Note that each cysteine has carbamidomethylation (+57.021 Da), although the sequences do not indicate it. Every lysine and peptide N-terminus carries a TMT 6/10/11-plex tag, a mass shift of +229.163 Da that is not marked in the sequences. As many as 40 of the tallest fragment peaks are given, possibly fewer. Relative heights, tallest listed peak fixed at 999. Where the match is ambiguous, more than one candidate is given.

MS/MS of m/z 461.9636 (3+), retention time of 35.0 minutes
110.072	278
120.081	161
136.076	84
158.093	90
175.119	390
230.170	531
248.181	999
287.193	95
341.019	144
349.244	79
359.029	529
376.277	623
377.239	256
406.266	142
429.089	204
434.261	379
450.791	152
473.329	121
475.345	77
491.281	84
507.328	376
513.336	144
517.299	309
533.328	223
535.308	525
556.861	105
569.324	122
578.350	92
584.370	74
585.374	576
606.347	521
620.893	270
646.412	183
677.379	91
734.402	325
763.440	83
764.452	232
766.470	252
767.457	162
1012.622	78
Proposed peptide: GPNAVQLVK
Reliability: fairly confident
Also possible: none close
Error: +2.8 ppm | Matched intensity: 14% | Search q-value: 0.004 | Precursor neutral mass: 1382.869 Da | Residues whose order the peaks leave open: P2-A4, V5-L7
Peak identities: 230.170 [tag ion] | 287.193 [b1] | 376.277 [y1] | 475.345 [y2] | 569.324 [b4]

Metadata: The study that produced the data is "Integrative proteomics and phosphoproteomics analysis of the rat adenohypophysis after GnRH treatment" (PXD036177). The sample analysed here came from Rattus norvegicus. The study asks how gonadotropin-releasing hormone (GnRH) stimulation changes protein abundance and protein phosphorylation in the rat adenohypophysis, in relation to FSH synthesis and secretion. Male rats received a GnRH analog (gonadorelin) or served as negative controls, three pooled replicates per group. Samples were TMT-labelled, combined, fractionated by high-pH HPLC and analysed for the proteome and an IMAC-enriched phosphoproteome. Sample conditions: material: adenohypophysis; multiplexed conditions: negative control and GnRH (gonadorelin) treated. Digestion was done with trypsin. Spectra from Q Exactive HF, fragmentation method HCD.